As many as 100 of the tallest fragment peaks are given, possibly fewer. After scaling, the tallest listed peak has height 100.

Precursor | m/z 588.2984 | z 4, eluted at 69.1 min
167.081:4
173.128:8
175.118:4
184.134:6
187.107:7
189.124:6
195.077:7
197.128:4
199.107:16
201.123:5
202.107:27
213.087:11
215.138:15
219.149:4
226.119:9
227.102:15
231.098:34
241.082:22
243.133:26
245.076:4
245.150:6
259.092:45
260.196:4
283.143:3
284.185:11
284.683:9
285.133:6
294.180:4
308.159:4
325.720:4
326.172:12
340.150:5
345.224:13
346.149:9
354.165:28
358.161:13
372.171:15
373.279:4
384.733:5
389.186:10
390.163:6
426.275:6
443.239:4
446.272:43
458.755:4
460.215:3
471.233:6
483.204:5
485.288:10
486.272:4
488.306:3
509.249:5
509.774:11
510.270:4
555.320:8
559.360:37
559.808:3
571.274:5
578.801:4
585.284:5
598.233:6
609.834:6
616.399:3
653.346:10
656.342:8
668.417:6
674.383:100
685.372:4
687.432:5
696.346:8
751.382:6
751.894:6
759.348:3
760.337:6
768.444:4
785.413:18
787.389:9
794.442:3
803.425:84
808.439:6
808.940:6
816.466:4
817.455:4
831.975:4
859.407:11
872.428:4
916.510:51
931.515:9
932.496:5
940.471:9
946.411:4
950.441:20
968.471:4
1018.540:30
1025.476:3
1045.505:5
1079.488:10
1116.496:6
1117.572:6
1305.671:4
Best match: VSFHPQYWSTVSDEAKDLIK [fairly confident]
PTMs: none; Formula: C108H160N26O33; Precursor error: +0.2 ppm; Share of listed intensity explained: 12%; Bond coverage: 13 of 19; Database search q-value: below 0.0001; Source protein: non-specific serine/threonine protein kinase (CAMK, D8LK20); Location: 285-304; Species: Ectocarpus siliculosus
Assigned peaks:
y2: 260.196
y3: 373.279
y4: 488.306
y5: 616.399
y6: 687.432
y8: 931.515
y9: 1018.540
y9²⁺: 509.774
y11²⁺: 609.834
y12: 1305.671
y12²⁺: 653.346
y16²⁺: 940.471
b2: 187.107
b4: 471.233
b6: 696.346
b7: 859.407
b13-NH3²⁺: 759.348
a4: 443.239
Looks chimeric with: EELEDLTRGL, charge 2, m/z 587.80; its peaks: y2 189.124, b2 259.092, y3 345.224, y4 446.272, y6 674.383, y7 803.425, y8 916.510

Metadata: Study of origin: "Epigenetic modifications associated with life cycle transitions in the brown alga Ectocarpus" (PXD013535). Taxon: Ectocarpus siliculosus. The sample: strain: Ec32; material: histones from isolated nuclei; extract: acid-extracted histones, SDS-PAGE gel band, protease digest. Protease for the digest: trypsin. The fragmentation method was HCD, and the measurements were made on Q Exactive HF-X.